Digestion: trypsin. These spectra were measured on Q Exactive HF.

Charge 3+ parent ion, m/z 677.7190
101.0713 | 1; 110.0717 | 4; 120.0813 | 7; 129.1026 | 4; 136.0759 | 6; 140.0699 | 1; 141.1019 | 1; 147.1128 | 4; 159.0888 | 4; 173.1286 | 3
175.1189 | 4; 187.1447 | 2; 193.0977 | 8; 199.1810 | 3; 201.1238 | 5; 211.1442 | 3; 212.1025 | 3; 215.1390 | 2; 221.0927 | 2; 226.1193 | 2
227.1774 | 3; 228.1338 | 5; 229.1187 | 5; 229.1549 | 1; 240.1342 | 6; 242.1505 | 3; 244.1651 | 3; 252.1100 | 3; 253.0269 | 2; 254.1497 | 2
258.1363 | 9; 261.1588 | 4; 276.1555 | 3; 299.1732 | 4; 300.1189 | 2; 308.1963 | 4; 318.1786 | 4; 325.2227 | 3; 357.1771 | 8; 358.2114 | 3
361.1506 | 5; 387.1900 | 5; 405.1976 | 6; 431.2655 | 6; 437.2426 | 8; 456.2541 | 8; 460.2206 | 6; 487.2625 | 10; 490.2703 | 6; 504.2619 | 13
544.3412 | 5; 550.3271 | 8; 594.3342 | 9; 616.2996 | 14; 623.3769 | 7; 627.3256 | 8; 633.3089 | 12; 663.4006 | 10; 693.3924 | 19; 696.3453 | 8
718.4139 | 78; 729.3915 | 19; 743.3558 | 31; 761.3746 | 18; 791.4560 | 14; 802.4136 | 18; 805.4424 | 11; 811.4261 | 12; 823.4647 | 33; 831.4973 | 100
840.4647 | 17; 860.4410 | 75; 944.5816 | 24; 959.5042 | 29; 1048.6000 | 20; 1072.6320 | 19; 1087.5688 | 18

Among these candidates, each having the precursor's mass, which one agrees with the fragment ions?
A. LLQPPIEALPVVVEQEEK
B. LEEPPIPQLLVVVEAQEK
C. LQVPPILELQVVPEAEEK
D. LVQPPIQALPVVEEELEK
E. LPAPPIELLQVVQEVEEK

Option E.

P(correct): 0.99
What each peak is:
* 147.11 = y1
* 276.16 = y2
* 405.20 = y3
* 504.26 = y4
* 633.31 = y5
* 761.37 = y6
* 860.44 = y7
* 959.50 = y8
* 1087.57 = y9
* 211.14 = b2
* 718.41 = b7
* 831.50 = b8
* 944.58 = b9
* 1072.63 = b10
* 129.10 = y1-H2O
* 387.19 = y3-H2O
* 743.36 = y6-H2O
* 199.18 = internal LL-CO
* 201.12 = internal EV-CO
* 227.18 = internal LL
* 228.13 = internal QV
* 229.12 = internal EV
* 242.15 = internal LQ
* 308.20 = internal PPI
* 357.18 = internal VQE
* 437.24 = internal PPIE
* 550.33 = internal PPIEL
* 101.07 = immonium Q